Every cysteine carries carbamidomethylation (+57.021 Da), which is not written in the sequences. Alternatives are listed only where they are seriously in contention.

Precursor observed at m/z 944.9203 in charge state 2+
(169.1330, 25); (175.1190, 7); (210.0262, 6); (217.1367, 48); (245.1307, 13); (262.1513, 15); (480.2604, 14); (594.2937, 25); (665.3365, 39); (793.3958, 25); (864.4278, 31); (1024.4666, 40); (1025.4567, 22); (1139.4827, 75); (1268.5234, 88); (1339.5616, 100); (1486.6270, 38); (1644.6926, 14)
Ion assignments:
175.12,y1 +R
262.15,y2 +S
480.26,y4 +AF
594.29,y5 +N
665.34,y6 +A
793.40,y7 +Q
864.43,y8 +A
1024.47,y9 +C
1139.48,y10 +D
1268.52,y11 +E
1339.56,y12 +A
1486.63,y13 +F
1644.69,y15 +GT
245.13,b2 +LM
217.14,a2
Peptide candidates: {"LMGTFAEDCAQANAFSR": "98%"}
Mods: only the fixed ones
Molecular formula: C79H121N23O27S2
Precursor mass error: +0.9 ppm
Intensity explained: 91%
Bond coverage: 13 of 16
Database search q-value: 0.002
Source protein: Acetyl-CoA acetyltransferase (PP_2215, Q88KS4)
Organism: Pseudomonas putida
Measured neutral mass: 1887.826 Da
Order not shown by the fragments: L1-M2, G3-T4, A14-F15

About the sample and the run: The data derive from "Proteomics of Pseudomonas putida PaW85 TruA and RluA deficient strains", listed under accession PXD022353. The sample was taken from Pseudomonas putida KT2440. Recorded for this sample: strain: PaW85 (KT2440 isogenic); material: whole cells; genotype: truA deletion; medium: M9 glucose + casamino acids; time: mid-log phase. Cleavage enzyme: trypsin. Instrument = LTQ Orbitrap XL.